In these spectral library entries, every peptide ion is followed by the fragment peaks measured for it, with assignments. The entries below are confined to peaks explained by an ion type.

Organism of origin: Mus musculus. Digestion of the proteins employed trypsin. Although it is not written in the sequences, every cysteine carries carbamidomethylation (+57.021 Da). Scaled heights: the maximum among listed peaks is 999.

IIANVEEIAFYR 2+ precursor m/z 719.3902
<pre>
102.055 / 80 [Imm-E]
120.081 / 420 [Imm-F]
136.076 / 553 [Imm-Y]
158.092 / 56 [y1-NH3]
175.119 / 251 [y1]
186.087 / 159 [internal-AN]
199.180 / 965 [a2]
201.123 / 128 [internal-VE-CO]
227.175 / 475 [b2]
229.116 / 96 [internal-VE]
285.156 / 80 [internal-ANV]
298.212 / 108 [b3]
299.172 / 69 [internal-IAN]
338.183 / 84 [y2]
412.254 / 70 [b4]
485.251 / 62 [y3]
556.287 / 240 [y4]
669.374 / 169 [y5]
798.413 / 269 [y6]
909.444 / 56 [y7-H2O]
927.457 / 681 [y7]
1026.522 / 258 [y8]
1123.548 / 67 [y9-NH3]
1140.567 / 301 [y9]
1194.580 / 117 [y10-NH3]
1211.605 / 999 [y10]
1324.690 / 54 [y11]
</pre>
Certainty: near certain

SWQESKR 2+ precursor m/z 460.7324
<pre>
101.071 / 120 [Imm-Q]
102.055 / 78 [Imm-E]
112.087 / 37 [Imm-R-NH3]
158.092 / 43 [y1-NH3]
159.092 / 47 [Imm-W]
175.119 / 356 [y1]
216.135 / 29 [internal-SK]
246.124 / 639 [a2]
258.108 / 33 [internal-QE]
274.118 / 293 [b2]
303.212 / 27 [y2]
315.172 / 100 [y5-H2O^2]
315.664 / 118 [y5-NH3^2]
324.179 / 40 [y5^2]
390.246 / 133 [y3]
408.703 / 57 [y6-NH3^2]
417.217 / 101 [y6^2]
452.224 / 38 [precursor-NH3^2]
501.275 / 34 [y4-H2O]
519.288 / 336 [y4]
629.338 / 82 [y5-H2O]
630.318 / 200 [y5-NH3]
647.346 / 999 [y5]
</pre>
Certainty: near certain

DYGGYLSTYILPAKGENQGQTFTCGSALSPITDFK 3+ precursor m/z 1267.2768
<pre>
129.102 / 172 [y1-H2O]
136.076 / 310 [Imm-Y]
147.113 / 97 [y1]
251.102 / 164 [a2]
278.113 / 166 [internal-YGG]
279.095 / 86 [b2]
294.181 / 367 [y2]
297.192 / 160 [internal-PAK]
336.118 / 89 [b3]
391.197 / 95 [y3-H2O]
393.140 / 370 [b4]
409.208 / 173 [y3]
427.217 / 152 [internal-PITD]
465.234 / 92 [internal-YLST]
510.261 / 370 [y4]
528.208 / 299 [a5]
556.202 / 332 [b5]
641.291 / 149 [a6]
669.286 / 298 [b6]
720.393 / 999 [y6]
756.317 / 87 [b7]
807.424 / 620 [y7]
839.344 / 95 [b8-H2O]
920.509 / 243 [y8]
991.545 / 171 [y9]
1002.420 / 130 [b9-H2O]
1020.428 / 100 [b9]
1078.583 / 117 [y10]
1115.514 / 79 [b10-H2O]
1133.516 / 113 [b10]
1135.595 / 290 [y11]
1194.072 / 88 [b22-NH3^2]
1269.090 / 132 [y24-NH3^2]
1277.610 / 322 [y24^2]
1278.115 / 753 [y24^2 isotope]
1295.633 / 197 [y12]
1334.172 / 88 [y25^2]
1396.681 / 246 [y13]
1543.754 / 109 [y14]
1644.797 / 95 [y15]
1645.790 / 112 [b31^2]
</pre>
Certainty: near certain

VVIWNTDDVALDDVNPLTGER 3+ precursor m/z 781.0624
<pre>
159.091 / 136 [Imm-W]
171.149 / 213 [a2]
175.119 / 454 [y1]
199.144 / 302 [b2]
336.687 / 157 [y6^2]
361.184 / 318 [y3]
462.230 / 254 [y4]
575.314 / 615 [y5]
672.367 / 999 [y6]
786.409 / 814 [y7]
885.482 / 201 [y8]
943.449 / 240 [b8]
1000.502 / 229 [y9]
1042.522 / 146 [b9]
1115.531 / 360 [y10]
</pre>
Certainty: near certain